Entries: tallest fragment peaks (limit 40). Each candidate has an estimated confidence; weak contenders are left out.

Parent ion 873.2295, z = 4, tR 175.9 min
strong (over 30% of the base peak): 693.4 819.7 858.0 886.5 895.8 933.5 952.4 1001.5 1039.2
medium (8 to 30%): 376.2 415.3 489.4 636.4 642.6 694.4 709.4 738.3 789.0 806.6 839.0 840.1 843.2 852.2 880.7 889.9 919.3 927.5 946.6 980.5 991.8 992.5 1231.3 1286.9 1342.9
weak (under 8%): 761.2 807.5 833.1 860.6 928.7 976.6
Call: (+229.16)-K(+229.16)IEPELDGSSAVTSHDSSTNGLIGFIK(+229.16) (very likely, 90%)
Modifications: a TMT 6/10/11-plex tag on the N-terminus, a TMT 6/10/11-plex tag on K1 and a TMT 6/10/11-plex tag on K27; Theoretical neutral mass: 3488.8971 Da; Share of listed intensity explained: 69%; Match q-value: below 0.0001; From protein: Glucose-6-phosphate isomerase (Gpi, Q6P6V0); Residues: 524-550
Peak identities:
376.2	y1
415.3	b3^2
489.4	y2
636.4	y3
642.6	b7^2
693.4	y4
694.4	y4 isotope
709.4	b16^3
738.3	b17^3
806.6	y5
807.5	y5 isotope
839.0	b20^3
843.2	b12^2
858.0	b21^3
895.8	b22^3
933.5	b23^3
952.4	b24^3
976.6	y7
1001.5	b25^3
1039.2	b26^3
1342.9	b22^2

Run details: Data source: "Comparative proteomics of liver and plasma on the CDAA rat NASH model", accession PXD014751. In terms of species, the sample is from Rattus norvegicus. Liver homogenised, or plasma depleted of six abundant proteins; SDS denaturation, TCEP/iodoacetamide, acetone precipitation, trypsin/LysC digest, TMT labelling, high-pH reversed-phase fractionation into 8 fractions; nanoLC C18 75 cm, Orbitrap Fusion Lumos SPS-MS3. Conditions of this sample: strain: Han Wistar (RjHan:WI); time: 12 weeks on diet; diet: CDAA and CSAA animals mixed in one TMT plex. The protease used was trypsin. Note that the data were acquired on Orbitrap Fusion Lumos with CID fragmentation. Fragment tolerance: 0.5 m/z.